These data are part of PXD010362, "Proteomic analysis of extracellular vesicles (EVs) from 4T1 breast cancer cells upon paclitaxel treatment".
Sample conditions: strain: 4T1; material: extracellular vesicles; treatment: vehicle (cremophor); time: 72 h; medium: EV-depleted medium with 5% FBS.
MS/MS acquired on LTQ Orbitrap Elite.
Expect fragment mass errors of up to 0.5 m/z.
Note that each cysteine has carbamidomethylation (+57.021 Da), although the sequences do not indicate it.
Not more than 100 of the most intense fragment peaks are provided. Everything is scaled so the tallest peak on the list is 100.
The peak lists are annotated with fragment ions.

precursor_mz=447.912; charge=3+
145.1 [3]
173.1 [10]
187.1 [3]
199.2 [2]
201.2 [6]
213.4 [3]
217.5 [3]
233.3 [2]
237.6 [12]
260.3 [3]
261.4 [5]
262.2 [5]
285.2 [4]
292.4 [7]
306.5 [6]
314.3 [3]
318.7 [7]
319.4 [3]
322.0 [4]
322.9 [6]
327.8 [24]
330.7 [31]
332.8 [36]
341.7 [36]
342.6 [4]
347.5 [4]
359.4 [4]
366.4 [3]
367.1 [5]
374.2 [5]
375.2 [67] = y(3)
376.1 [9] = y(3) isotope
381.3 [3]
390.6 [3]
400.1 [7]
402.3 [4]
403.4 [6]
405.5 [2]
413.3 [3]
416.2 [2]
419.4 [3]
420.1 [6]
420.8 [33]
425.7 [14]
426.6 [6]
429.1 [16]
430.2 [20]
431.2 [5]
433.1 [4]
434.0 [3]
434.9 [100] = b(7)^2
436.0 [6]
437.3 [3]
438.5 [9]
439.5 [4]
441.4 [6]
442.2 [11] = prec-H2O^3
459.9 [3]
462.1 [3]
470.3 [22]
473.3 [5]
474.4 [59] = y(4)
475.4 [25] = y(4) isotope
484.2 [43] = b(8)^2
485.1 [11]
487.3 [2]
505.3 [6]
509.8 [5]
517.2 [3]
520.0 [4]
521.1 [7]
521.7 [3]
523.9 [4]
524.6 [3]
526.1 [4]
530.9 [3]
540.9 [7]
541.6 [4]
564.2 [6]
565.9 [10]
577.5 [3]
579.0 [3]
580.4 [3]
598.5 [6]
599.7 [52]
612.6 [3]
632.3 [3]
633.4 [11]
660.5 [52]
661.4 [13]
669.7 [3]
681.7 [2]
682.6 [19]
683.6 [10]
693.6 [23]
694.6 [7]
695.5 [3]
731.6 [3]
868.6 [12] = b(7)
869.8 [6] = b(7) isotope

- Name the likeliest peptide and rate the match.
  {"T[+79.9663]IGLM[+15.9949]KKVVEK": "85%", "something else": "15%"}